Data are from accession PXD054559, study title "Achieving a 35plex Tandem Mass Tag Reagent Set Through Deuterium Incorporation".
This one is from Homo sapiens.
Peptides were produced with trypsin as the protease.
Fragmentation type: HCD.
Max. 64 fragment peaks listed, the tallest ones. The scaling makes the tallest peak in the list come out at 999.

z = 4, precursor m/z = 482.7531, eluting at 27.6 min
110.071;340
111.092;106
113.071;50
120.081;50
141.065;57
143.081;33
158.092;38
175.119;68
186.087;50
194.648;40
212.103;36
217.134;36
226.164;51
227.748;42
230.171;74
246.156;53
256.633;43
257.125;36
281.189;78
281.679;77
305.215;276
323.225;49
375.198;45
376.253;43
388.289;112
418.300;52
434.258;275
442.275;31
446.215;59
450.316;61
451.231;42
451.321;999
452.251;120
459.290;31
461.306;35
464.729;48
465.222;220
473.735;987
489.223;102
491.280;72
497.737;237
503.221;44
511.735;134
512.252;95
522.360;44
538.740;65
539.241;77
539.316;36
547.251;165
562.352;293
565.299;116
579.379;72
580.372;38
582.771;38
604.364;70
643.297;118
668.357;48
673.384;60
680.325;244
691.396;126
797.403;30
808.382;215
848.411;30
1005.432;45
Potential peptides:
#1 [TMTpro]-EMDQT[Dehydrated]MAANAQK[TMTpro] - 0.90
Mods: a TMTpro tag on the N-terminus, dehydration on T5 and a TMTpro tag on K12
Formula: C68[13C]14H136N18[15N]4O26S2
Bonds covered: 6 of 11
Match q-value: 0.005
Protein's organism: Homo sapiens
Precursor neutral mass: 1926.983 Da
Order taken from the database: T5-A10
What each peak is: 226.164 = y1²⁺, 257.125 = internal-AAN, 281.679 = y2-NH3²⁺, 305.215 = tag ion, 434.258 = b1, 451.321 = y1, 562.352 = y2-NH3, 565.299 = b2, 579.379 = y2, 680.325 = b3, 808.382 = b4, 1005.432 = b6-NH3